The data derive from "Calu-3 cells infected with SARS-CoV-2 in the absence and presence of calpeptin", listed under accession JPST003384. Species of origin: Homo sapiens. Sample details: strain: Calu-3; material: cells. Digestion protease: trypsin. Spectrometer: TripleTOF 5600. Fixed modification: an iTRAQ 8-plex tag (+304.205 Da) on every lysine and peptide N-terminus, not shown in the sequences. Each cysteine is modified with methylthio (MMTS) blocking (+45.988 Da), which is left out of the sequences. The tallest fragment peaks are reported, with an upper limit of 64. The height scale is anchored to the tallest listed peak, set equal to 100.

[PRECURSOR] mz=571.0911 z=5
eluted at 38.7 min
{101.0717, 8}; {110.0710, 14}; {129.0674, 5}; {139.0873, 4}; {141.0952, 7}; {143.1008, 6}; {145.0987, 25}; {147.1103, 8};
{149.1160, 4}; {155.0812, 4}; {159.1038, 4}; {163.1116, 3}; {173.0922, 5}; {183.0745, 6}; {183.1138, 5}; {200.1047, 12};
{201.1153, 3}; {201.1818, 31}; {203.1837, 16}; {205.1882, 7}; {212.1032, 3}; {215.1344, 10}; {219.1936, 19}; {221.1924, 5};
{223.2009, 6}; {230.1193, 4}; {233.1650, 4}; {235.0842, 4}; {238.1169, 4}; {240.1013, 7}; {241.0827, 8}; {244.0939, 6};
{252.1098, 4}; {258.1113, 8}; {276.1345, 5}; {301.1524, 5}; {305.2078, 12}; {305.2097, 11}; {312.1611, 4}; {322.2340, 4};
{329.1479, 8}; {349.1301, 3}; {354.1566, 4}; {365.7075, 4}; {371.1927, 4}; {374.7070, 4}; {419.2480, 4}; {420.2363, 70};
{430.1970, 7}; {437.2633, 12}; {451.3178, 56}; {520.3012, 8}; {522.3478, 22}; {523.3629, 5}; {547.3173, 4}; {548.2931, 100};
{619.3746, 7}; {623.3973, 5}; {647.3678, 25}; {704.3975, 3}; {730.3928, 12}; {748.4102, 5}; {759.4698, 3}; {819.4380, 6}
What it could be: {"DQVTAQEIFQDNHEDGPTAK": "highly likely"}
Elemental formula: C108[13C]14H191N33[15N]2O43
Precursor error: -1.9 ppm
Matched intensity: 52%
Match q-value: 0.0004
Measured neutral mass: 2850.419 Da
Order not fixed by the main ion series: Q6-P17
Annotated peaks: imm(H) 110.0710; int GP 155.0812; int TA 173.0922; int FQ 276.1345; tag ion 305.2097; b1 420.2363; y1 451.3178; a2 520.3012; y2 522.3478; b2 548.2931; a3 619.3746; y3 623.3973; b3 647.3678; b4-H2O 730.3928; b4 748.4102; y5-H2O 759.4698; b5 819.4380